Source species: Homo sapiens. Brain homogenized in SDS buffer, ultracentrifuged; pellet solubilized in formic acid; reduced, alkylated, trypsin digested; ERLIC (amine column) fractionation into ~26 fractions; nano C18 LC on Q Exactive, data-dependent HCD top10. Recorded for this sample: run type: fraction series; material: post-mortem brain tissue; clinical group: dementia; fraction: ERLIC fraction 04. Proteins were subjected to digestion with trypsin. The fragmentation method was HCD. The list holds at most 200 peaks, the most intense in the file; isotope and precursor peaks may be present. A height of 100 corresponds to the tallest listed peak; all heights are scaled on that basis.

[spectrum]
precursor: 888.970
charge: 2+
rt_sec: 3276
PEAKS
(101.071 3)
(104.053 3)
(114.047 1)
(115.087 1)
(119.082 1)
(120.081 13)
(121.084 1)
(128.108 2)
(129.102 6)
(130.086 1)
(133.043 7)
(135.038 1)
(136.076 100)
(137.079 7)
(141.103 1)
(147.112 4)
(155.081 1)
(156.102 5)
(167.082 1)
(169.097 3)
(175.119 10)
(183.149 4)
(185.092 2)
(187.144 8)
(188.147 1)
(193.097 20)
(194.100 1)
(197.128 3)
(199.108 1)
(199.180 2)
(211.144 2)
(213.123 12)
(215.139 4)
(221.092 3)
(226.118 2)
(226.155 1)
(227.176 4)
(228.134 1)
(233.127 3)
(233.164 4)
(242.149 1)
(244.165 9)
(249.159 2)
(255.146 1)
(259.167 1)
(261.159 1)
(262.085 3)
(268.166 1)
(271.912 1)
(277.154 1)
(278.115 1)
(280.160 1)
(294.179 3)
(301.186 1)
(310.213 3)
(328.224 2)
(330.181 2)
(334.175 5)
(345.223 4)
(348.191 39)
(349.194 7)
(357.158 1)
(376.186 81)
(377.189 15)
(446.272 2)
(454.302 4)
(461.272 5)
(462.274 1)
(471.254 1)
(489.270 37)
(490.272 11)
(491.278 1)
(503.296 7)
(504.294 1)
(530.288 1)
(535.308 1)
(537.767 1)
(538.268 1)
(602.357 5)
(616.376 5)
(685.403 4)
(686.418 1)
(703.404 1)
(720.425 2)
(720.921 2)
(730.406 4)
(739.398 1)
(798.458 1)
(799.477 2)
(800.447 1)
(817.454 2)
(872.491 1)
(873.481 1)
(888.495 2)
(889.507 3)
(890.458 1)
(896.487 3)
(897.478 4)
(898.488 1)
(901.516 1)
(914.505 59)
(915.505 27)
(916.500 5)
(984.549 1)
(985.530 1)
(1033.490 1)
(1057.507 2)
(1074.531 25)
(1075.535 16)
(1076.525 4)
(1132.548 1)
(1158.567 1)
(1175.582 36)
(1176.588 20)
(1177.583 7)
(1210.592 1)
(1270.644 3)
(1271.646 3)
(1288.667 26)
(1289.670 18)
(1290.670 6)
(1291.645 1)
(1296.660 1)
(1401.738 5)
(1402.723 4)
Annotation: a1 (128.11); imm(C(cam)) (133.04); imm(Y) (136.08); imm(Y) iso1 (137.08); b1 (156.10); PS-H2O internal (167.08); y1 (175.12); PS internal (185.09); LT-CO internal (187.14); LT-CO internal iso1 (188.15); GY-CO internal (193.10); GY-CO internal iso1 (194.10); LT-H2O internal (197.13); IL-CO internal (199.18); b2 (213.12); LT internal (215.14); GY internal (221.09); IL internal (227.18); NL internal (228.13); YI-CO internal (249.16); TC[+57.0215] internal (262.09); YI internal (277.15); ILT-H2O internal (310.21); ILT internal (328.22); GYI internal (334.18); y3 (345.22); a3 (348.19); a3 iso1 (349.19); b3 (376.19); b3 iso1 (377.19); y4 (446.27); a4 (461.27); a4 iso1 (462.27); b4-H2O (471.25); b4 (489.27); b4 iso1 (490.27); b4 iso2 (491.28); y5 (503.30); y10 2+ (537.77); y10 2+ iso1 (538.27); b5 (602.36); y6 (616.38); b6 (703.40); y8 (817.45); y9-H2O (896.49); y9-NH3 (897.48); y9-NH3 iso1 (898.49); y9 (914.51); y9 iso1 (915.51); y9 iso2 (916.50); y10-NH3 (1057.51); y10 (1074.53); y10 iso1 (1075.54); y11-NH3 (1158.57); y11 (1175.58); y11 iso1 (1176.59); y11 iso2 (1177.58); y12-H2O (1270.64); y12-H2O iso1 (1271.65); y12 (1288.67); y12 iso1 (1289.67); y12 iso2 (1290.67); y13 (1401.74)
Possible peptides:
  [+42.0106]-LGYILTC[+57.0215]PSNLGTGLR (firm)
Modified residues: acetylation on the N-terminus and carbamidomethylation on C7; Theoretical neutral mass: 1775.9240 Da; Explained intensity: 85%; Bond coverage: 13 of 15; Observed mass: 1775.925 Da; Order not shown by the fragments: S9-N10, G14-L15